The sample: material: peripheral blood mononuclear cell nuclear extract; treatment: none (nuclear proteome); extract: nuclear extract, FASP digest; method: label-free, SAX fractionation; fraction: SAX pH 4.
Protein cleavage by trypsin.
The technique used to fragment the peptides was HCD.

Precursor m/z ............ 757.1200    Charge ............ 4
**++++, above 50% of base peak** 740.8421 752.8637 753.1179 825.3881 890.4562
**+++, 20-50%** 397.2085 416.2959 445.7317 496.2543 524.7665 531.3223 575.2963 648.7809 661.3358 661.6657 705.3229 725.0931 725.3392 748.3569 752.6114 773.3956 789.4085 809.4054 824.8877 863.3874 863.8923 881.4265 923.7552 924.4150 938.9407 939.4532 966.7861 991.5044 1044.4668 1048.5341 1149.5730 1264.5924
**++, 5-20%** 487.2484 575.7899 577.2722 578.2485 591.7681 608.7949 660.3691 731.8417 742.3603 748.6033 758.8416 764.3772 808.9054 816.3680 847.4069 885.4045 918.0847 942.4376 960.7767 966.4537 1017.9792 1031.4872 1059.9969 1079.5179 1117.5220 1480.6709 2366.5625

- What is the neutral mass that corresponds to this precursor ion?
  3024.451 Da; that is (m/z − 1.00728) times 4.

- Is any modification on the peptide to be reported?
  Yes (deamidation on N4).

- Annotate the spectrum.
  - 416.2959: y3
- 531.3223: y4
- 660.3691: y5
- 789.4085: y6
- 890.4562: y7
- 445.7317: y7++
- 991.5044: y8
- 496.2543: y8++
- 1048.5341: y9
- 524.7665: y9++
- 1149.5730: y10
- 575.2963: y10++
- 1264.5924: y11
- 773.3956: y14++
- 808.9054: y15++
- 661.3358: y18+++
- 885.4045: y24+++
- 923.7552: y25+++
- 966.4537: y26+++
- 725.0931: y26++++
- 487.2484: b4
- 1044.4668: b9
- 648.7809: b11++
- 705.3229: b12++
- 1480.6709: b13
- 740.8421: b13++
- 824.8877: b15++
- 881.4265: b16++
- 938.9407: b17++
- 1017.9792: b19++
- 1031.4872: y9-NH3
- 764.3772: y14-H2O++
- 731.8417: b13-H2O++
- 816.3680: b15-NH3++
- 1059.9969: b20-NH3++
- 752.6114: parent-H2O++++
- 752.8637: parent-NH3++++
- 397.2085: internal-DLAP
- 661.6657: y18+++ 13C
- 725.3392: y26++++ 13C
- 753.1179: parent-NH3++++ 13C
- 825.3881: b15++ 13C
- 966.7861: y26+++ 13C

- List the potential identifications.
  1. KKDN(deam)GEFSHHDLAPALDTGTTEEDRLK (very high, 99%)